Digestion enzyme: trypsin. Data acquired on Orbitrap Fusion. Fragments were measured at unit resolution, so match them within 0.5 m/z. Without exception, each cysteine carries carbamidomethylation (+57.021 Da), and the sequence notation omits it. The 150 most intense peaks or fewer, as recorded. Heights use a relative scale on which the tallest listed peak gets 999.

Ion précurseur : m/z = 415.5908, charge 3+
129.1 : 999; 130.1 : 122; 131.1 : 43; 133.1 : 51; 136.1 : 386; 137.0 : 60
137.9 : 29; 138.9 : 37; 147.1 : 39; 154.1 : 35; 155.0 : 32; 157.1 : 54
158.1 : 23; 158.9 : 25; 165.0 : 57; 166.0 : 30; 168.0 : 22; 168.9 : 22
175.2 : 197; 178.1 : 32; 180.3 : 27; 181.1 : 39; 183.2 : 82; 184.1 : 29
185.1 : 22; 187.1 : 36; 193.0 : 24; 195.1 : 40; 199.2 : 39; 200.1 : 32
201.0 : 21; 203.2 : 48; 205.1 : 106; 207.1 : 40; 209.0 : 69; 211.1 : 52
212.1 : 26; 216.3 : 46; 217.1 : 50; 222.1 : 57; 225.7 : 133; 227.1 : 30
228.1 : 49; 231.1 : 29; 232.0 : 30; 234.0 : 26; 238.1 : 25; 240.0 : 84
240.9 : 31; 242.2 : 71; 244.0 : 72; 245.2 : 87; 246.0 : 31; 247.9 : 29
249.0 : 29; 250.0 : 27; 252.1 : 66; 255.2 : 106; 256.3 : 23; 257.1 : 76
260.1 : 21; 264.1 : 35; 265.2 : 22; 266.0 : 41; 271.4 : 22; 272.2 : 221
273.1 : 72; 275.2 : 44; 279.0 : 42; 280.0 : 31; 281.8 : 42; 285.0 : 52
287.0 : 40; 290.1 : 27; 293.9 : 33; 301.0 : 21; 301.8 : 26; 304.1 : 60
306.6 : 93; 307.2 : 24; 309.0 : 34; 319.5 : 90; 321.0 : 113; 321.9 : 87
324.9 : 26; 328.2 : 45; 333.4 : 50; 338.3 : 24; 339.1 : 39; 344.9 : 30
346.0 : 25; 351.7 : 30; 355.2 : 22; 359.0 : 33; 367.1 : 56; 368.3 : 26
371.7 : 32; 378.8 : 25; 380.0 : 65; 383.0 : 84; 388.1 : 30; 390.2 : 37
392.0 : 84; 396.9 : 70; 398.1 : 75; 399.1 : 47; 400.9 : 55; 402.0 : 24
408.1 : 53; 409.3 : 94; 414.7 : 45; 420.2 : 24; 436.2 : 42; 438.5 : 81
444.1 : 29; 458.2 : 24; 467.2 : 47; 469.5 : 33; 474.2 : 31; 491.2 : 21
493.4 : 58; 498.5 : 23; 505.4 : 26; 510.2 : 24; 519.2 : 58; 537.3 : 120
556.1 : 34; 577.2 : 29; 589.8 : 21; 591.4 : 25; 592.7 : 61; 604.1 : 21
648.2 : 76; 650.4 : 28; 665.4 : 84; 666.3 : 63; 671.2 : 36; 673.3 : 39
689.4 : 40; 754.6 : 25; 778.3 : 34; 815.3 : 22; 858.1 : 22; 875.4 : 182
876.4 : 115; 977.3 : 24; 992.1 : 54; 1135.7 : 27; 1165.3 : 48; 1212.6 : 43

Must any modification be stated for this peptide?
Modifications to report: none.

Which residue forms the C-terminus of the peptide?
Arginine, written R.

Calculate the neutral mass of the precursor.
1243.751 Da, from (m/z − 1.00728) × 3.

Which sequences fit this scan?
1. LKKPLQQHPR | 0.99

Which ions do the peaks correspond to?
272.2 [y2], 175.2 [y1], 875.4 [y7], 537.3 [y4], 876.4 [y7 iso1], 255.2 [y2-NH3], 205.1 [y3^2], 409.3 [y3], 665.4 [y5], 438.5 [y7^2], 242.2 [b2]

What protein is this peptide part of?
Sorbin and SH3 domain containing 1 (Sorbs1, A0ABK0LDC1), residues 921 to 930.

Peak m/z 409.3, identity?
The m/z 409.3 peak is y3, meaning the last 3 residues (HPR), charge 1+.

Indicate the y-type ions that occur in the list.
y1, y2, y3, y4, y5 and y7.